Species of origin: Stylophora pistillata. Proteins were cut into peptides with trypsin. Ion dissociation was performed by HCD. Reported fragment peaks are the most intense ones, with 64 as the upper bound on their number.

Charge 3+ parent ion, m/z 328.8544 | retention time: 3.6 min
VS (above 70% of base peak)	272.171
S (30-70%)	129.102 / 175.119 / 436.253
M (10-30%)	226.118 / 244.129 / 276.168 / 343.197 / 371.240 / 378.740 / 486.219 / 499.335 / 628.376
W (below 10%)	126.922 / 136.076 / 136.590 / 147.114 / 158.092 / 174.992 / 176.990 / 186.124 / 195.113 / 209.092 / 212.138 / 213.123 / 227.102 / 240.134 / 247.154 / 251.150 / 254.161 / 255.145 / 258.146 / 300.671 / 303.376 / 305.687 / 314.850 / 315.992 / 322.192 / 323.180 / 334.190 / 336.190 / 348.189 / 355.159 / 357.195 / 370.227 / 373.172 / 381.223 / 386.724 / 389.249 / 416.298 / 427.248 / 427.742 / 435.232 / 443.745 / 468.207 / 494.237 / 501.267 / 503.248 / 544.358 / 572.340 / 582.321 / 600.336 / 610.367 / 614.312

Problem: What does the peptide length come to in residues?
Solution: A total of 8 residues.

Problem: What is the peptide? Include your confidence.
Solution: (ac)-ADKEKVPR
ID confidence: confident
Alternatives: none

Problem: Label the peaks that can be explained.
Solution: 136.59 -> y2(2+) | 158.09 -> y1-NH3 | 175.12 -> y1 | 186.12 -> y3(2+) | 240.13 -> int(KE-H2O) | 244.13 -> int(DK) | 254.16 -> y2-H2O | 255.15 -> y2-NH3 | 258.15 -> int(KE) | 272.17 -> y2 | 305.69 -> y5-H2O(2+) | 323.18 -> precursor-NH3(3+) | 348.19 -> b6-H2O(2+) | 355.16 -> int(DKE-H2O) | 357.20 -> b6(2+) | 370.23 -> y6-NH3(2+) | 371.24 -> y3 | 373.17 -> int(DKE) | 378.74 -> y6(2+) | 427.25 -> y7-H2O(2+) | 427.74 -> y7-NH3(2+) | 436.25 -> y7(2+) | 468.21 -> b4-H2O | 486.22 -> b4 | 499.34 -> y4 | 501.27 -> int(DKEK) | 610.37 -> y5-H2O | 614.31 -> b5 | 628.38 -> y5

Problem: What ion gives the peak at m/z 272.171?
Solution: You are looking at y2 at m/z 272.171, which corresponds to the last 2 residues (PR), charge 1+.

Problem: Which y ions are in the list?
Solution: y1, y2, y3, y4, y5, y6 and y7.

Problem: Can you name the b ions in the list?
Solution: b4, b5 and b6.